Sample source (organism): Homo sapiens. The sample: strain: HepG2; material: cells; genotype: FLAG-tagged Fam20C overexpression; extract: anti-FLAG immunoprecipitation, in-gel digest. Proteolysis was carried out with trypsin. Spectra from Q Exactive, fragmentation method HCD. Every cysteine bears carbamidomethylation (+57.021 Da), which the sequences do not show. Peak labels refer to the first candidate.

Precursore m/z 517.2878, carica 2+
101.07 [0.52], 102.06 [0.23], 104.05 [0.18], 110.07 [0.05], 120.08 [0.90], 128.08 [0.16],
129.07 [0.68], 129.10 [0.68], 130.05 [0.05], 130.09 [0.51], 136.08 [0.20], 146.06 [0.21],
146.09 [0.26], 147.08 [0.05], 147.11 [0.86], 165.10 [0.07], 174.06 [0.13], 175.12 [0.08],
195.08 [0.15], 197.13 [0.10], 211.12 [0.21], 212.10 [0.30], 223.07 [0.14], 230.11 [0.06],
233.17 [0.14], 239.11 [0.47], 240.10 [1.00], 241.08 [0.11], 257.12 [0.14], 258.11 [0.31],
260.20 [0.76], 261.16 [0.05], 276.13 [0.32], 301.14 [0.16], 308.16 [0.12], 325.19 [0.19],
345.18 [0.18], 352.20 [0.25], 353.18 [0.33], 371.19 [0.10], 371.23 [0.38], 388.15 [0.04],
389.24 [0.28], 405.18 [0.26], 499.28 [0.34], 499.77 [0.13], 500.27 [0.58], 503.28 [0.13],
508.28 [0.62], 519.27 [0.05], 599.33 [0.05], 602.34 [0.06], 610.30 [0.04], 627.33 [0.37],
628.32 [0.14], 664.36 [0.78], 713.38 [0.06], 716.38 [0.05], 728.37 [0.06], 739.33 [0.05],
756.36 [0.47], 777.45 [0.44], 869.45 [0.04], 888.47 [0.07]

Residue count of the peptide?
Number of residues: 8.

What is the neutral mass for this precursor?
By the relation M = (m/z − 1.00728) × 2, M is 1032.561 Da.

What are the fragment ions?
| m/z | ion |
|---|---|
| 101.07 | a(1) |
| 102.06 | imm(E) |
| 120.08 | imm(F) |
| 129.10 | y(1)-H2O |
| 130.09 | y(1)-NH3 |
| 147.11 | y(1) |
| 230.11 | internal QE-CO |
| 233.17 | internal LF-CO |
| 239.11 | b(2)-H2O |
| 240.10 | b(2)-NH3 |
| 257.12 | b(2) |
| 258.11 | internal QE |
| 260.20 | y(2) |
| 261.16 | internal LF |
| 276.13 | internal FQ |
| 352.20 | b(3)-H2O |
| 353.18 | b(3)-NH3 |
| 371.19 | internal QEL |
| 371.23 | y(3)-H2O |
| 389.24 | y(3) |
| 405.18 | internal FQE |
| 500.27 | y(4)-NH3 |
| 508.28 | precursor-H2O(2+) |
| 627.33 | b(5)-H2O |
| 664.36 | y(5) |
| 756.36 | b(6)-H2O |
| 777.45 | y(6) |
| 869.45 | b(7)-H2O |

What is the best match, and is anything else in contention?
QQLFQELK
ID confidence: 95%
Alternative assignments: none found

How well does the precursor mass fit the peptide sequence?
Theory gives m/z 517.2875; the error is then +0.6 ppm.